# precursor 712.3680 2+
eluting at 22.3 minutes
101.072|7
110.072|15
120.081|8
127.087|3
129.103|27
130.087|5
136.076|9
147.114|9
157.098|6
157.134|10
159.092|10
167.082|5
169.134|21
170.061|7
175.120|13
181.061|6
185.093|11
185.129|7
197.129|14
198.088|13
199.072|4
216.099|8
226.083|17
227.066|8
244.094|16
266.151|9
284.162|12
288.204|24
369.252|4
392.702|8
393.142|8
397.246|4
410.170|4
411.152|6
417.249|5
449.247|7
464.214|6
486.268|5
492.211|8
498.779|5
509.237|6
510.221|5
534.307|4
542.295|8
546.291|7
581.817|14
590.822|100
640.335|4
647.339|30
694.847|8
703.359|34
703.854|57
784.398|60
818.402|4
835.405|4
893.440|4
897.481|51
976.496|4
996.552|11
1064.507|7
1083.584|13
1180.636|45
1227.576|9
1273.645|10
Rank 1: QDPSVLHTEELR
Posterior probability: 0.99
Also possible: nothing close
Mods: none
Formula: C60H98N18O22
Theoretical neutral mass: 1422.7103 Da
Precursor error: +7.8 ppm
Bond coverage: 10 of 11
Precursor neutral mass: 1422.721 Da
Annotation:
101.072 a1
110.072 immonium H
157.098 int(PS-CO)
167.082 int(PS-H2O)
175.120 y1
185.093 int(PS)
216.099 a2
226.083 b2-H2O
227.066 b2-NH3
244.094 b2
266.151 int(PSV-H2O)
284.162 int(PSV)
288.204 y2
392.702 y6²⁺
397.246 int(PSVL)
410.170 b4-H2O
411.152 b4-NH3
417.249 y3
449.247 y7²⁺
498.779 y8²⁺
509.237 b5-H2O
510.221 b5-NH3
534.307 int(PSVLH)
542.295 y9²⁺
546.291 y4
581.817 y10-H2O²⁺
590.822 y10²⁺
640.335 b6
647.339 y5
703.359 precursor-H2O²⁺
703.854 precursor-NH3²⁺
784.398 y6
897.481 y7
996.552 y8
1083.584 y9
1180.636 y10

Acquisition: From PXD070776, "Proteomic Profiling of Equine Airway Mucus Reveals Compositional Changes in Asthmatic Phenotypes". Origin (species): Equus caballus. The study asks how the protein composition of airway mucus changes in equine asthma. Mucus was isolated from bronchoalveolar lavage fluid of healthy horses and of horses with mild to moderate or severe asthma, mostly in technical triplicate, and quantified by label-free proteomics. Sample conditions: material: airway mucus from bronchoalveolar lavage fluid; extract: Alcian Blue precipitated mucus pellet, FASP tryptic digest. For digestion, trypsin was used. Measured on Q Exactive HF (HCD).